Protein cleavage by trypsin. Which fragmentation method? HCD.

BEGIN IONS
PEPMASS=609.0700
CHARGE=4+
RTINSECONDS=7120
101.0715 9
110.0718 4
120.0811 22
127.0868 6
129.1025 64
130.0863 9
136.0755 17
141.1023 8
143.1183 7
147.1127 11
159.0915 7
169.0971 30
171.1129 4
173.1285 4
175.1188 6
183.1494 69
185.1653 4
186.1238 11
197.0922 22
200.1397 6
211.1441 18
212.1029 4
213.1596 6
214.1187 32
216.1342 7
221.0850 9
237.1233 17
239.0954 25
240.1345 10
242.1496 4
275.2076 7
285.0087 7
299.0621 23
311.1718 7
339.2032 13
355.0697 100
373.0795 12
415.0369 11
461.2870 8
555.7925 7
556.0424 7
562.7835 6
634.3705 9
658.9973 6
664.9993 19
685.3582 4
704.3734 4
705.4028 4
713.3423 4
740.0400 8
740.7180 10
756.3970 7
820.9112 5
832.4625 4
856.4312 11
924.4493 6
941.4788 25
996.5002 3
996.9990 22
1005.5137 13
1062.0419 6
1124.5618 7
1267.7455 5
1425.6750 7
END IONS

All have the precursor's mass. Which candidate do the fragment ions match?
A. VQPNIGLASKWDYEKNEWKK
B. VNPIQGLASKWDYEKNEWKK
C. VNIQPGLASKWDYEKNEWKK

Which one? B, VNPIQGLASKWDYEKNEWKK.

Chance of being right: 0.99
Interpreted peaks: imm(Q) at 101.0715 | y1-H2O at 129.1025 | y1-NH3 at 130.0863 | imm(Y) at 136.0755 | y1 at 147.1127 | imm(W) at 159.0915 | a2 at 186.1238 | b2-NH3 at 197.0922 | b2 at 214.1187 | internal GLA at 242.1496 | y2 at 275.2076 | b3 at 311.1718 | internal PIQ at 339.2032 | y3 at 461.2870 | y18(4+) at 555.7925 | y18(4+) M+1 at 556.0424 | y8(2+) at 562.7835 | y5 at 704.3734 | y10(2+) at 713.3423 | y18(3+) at 740.7180 | y12(2+) at 820.9112 | y6 at 832.4625 | y13(2+) at 856.4312 | y15(2+) at 941.4788 | y16-H2O(2+) at 996.5002 | y16-NH3(2+) at 996.9990 | y16(2+) at 1005.5137 | y17(2+) at 1062.0419 | y8 at 1124.5618 | y10 at 1425.6750